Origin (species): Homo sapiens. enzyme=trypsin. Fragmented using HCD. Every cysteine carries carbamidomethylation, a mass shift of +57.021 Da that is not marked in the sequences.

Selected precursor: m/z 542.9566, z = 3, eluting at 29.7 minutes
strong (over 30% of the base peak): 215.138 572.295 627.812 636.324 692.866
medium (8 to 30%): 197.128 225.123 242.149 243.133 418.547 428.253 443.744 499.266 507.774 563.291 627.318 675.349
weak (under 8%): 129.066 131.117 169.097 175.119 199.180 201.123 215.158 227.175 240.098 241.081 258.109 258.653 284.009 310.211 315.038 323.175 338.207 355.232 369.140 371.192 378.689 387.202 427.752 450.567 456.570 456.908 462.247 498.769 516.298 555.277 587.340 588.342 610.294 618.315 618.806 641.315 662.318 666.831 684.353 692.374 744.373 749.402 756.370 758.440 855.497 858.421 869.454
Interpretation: ELLQQ(deam)QLQEANRR
ID confidence: 95%
Mods: deamidation on Q5; Elemental formula: C67H115N23O24; Monoisotopic mass: 1625.8485 Da; Explained intensity: 76%; Bond coverage: 10 of 12; Organism: Homo sapiens; Neutral mass: 1625.848 Da; Order taken from the database: A10-R12
Assigned peaks:
y1 175.119
int. LL-CO 199.180
a2 215.138
b2-H2O 225.123
int. LL 227.175
int. LQ 242.149
b2 243.133
int. QQ(deam) 258.109
y4^2 258.653
y5^2 323.175
b3-H2O 338.207
int. LLQ 355.232
int. LQQ(deam) 371.192
y6-NH3^2 378.689
y6^2 387.202
y7^2 443.744
y11^3 462.247
y8-H2O^2 498.769
y8^2 507.774
y4 516.298
y9-H2O^2 563.291
y9^2 572.295
y10-H2O^2 627.318
y10-NH3^2 627.812
y10^2 636.324
y11-NH3^2 684.353
y11^2 692.866
y12^2 749.402
y6-NH3 756.370
y7-NH3 869.454